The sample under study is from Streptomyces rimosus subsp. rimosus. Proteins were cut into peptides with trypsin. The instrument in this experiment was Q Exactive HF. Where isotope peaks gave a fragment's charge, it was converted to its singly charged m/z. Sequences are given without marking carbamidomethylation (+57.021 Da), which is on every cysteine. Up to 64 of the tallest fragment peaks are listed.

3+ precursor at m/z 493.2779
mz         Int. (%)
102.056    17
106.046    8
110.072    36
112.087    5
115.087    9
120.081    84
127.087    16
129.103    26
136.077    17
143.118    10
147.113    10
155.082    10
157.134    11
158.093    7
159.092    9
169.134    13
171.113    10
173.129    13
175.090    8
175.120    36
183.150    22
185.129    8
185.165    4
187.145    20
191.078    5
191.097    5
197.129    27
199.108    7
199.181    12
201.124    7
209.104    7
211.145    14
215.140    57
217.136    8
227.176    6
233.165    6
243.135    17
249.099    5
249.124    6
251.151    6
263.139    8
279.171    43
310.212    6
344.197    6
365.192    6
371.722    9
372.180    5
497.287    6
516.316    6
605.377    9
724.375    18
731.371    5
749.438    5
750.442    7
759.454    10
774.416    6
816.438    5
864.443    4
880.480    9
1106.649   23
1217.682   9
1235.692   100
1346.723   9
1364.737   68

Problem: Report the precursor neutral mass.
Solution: Neutral mass = 3 × (m/z − 1.00728) = 1476.812 Da.

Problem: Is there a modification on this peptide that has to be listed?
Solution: No, none.

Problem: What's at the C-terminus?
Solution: The residue is arginine (R).

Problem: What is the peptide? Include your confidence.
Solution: LEELIRPTGFFR
Confidence in the match: 99%
Lower-ranked matches: none in contention

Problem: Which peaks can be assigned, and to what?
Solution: 1235.692 is y10, 120.081 is imm F, 1364.737 is y11, 215.140 is a2, 175.120 is y1, 1106.649 is y9, 724.375 is y6, 243.135 is b2, 102.056 is imm E, 199.181 is int(LI-28), 171.113 is int(PT-28), 1346.723 is y11-18, 880.480 is y7, 1217.682 is y10-18, 158.093 is y1-17, 199.108 is int(PT), 497.287 is y8^2, 227.176 is int(LI), 112.087 is imm R-17, 372.180 is b3

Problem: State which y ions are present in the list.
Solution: y1, y6, y7, y8, y9, y10 and y11.

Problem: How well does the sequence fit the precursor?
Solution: The computed m/z is 493.2769; the error is therefore +2.0 ppm.